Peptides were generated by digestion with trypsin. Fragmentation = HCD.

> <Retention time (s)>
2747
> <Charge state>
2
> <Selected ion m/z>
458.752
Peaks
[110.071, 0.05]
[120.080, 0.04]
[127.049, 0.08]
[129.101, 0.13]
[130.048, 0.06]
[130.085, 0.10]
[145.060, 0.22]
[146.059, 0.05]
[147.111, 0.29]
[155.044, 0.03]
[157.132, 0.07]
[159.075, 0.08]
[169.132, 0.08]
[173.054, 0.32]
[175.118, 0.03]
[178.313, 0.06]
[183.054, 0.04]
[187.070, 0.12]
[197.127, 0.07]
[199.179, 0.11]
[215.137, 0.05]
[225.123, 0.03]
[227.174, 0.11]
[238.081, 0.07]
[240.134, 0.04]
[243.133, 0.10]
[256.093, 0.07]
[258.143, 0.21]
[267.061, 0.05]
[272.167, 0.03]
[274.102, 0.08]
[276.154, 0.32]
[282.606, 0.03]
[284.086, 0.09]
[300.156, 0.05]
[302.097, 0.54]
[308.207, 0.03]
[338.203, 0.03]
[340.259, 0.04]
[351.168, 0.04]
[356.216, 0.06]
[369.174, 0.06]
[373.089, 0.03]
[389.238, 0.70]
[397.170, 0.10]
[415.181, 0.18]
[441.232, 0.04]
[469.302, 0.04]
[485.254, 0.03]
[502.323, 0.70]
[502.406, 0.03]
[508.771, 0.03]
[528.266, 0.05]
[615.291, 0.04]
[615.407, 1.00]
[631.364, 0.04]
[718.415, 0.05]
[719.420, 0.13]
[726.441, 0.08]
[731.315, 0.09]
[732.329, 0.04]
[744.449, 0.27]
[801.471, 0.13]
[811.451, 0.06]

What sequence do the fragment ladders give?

At charge 2+, a precursor m/z of 458.752 gives a neutral mass of 915.489 Da.

y ladder from the C-terminus, baseline water + proton = 19.018:
y1 147.111: +128.093 = K
y2 276.154: +129.043 = E
y3 389.238: +113.084 = L/I
y4 502.323: +113.085 = L/I
y5 615.407: +113.084 = L/I
y6 744.449: +129.042 = E
y7 801.471: +57.022 = G
End of the y ladder to MH+: 115.03 = D

b fragments, read from the N-terminus, starting with one proton (1.007):
b2 173.054: +172.047 = a gap consistent with D + G
b3 302.097: +129.043 = E
b4 415.181: +113.084 = L/I
b5 528.266: +113.085 = L/I
Between the last b ion and the whole peptide (MH+ - H2O): 370.22 = a gap of unknown composition

The peptide DGELILEK is the match, with a theoretical mass of 915.491 Da. Caveat: nothing in these steps tells L from I.

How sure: 99%
Labelled peaks:
129.101	y1-18
130.085	y1-17
145.060	a2
147.111	y1
155.044	b2-18
159.075	internal GE-28
173.054	b2
187.070	internal GE
199.179	internal LI-28
215.137	internal EL-28
225.123	internal EL-18
227.174	internal LI
243.133	internal EL
258.143	y2-18
274.102	a3
276.154	y2
284.086	b3-18
300.156	internal GEL
302.097	b3
308.207	y5(2+)
340.259	internal LIL
356.216	internal ELI
389.238	y3
397.170	b4-18
415.181	b4
469.302	internal ELIL
502.323	y4
528.266	b5
615.407	y5
726.441	y6-18
744.449	y6
801.471	y7